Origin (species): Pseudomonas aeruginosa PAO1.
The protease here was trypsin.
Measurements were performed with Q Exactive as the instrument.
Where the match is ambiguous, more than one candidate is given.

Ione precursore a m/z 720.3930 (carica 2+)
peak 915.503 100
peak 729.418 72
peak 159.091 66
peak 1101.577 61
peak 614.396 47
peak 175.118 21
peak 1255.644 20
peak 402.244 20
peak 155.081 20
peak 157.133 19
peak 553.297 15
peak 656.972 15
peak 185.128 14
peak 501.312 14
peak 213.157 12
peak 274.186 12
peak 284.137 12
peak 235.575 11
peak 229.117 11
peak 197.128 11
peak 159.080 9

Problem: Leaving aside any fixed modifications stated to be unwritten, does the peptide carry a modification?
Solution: Negative.

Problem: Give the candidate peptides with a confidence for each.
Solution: AIGPWWDLVAGVR (99%)

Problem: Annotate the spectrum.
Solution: y8 = 915.503, y7 = 729.418, imm. W = 159.091, y9 = 1101.577, y6 = 614.396, y1 = 175.118, y11 = 1255.644, y4 = 402.244, internal GP = 155.081, a2 = 157.133, b2 = 185.128, y5 = 501.312, internal LV = 213.157, y2 = 274.186, internal PW = 284.137, internal DL = 229.117

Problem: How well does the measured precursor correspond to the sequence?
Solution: m/z (calc) = 720.3933; error = -0.5 ppm.

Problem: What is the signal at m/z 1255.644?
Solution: The peak at m/z 1255.644 is y11: the last 11 residues (GPWWDLVAGVR), charge 1+.

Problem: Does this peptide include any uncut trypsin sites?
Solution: None were missed.